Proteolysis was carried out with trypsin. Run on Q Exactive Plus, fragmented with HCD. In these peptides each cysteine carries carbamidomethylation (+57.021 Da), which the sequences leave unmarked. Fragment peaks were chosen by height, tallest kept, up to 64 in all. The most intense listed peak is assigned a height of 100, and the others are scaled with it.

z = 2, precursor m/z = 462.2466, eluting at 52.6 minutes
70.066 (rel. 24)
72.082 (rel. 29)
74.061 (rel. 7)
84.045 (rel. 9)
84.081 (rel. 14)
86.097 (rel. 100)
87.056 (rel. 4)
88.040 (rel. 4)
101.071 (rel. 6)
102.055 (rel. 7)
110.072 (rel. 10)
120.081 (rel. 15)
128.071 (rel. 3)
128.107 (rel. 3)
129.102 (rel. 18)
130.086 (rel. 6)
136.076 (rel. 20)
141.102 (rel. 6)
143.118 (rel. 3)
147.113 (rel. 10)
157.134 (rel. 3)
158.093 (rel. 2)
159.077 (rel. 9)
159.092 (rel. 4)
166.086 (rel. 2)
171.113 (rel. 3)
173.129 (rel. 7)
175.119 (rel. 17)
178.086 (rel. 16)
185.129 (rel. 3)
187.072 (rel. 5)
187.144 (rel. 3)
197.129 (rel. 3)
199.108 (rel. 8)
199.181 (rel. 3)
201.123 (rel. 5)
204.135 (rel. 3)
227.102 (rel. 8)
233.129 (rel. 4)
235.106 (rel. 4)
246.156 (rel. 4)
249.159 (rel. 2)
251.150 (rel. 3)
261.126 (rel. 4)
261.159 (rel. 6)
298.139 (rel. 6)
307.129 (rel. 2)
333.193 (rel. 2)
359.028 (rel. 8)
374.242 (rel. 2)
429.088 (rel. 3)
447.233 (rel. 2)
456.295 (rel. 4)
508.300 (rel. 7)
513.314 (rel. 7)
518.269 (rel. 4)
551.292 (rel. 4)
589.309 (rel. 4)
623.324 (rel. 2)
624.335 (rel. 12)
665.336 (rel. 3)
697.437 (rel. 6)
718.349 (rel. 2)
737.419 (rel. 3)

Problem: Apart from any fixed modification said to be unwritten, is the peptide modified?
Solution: No modification to report.

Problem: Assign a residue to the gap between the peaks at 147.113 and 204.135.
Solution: Gap of 57.022 observed, consistent with residue mass 57.021 for glycine (G).

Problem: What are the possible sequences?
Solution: {"DAIYSLGGK": "99%"}

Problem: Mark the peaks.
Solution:
imm(K-NH3) 84.081
imm(L/I) 86.097
a1 88.040
y1-H2O 129.102
y1-NH3 130.086
imm(Y) 136.076
y1 147.113
a2 159.077
b2 187.072
y2 204.135
y3 261.159
y4 374.242
y6 624.335
y7 737.419

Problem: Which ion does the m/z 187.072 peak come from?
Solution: The m/z 187.072 peak is b2, meaning the first 2 residues (DA), charge 1+.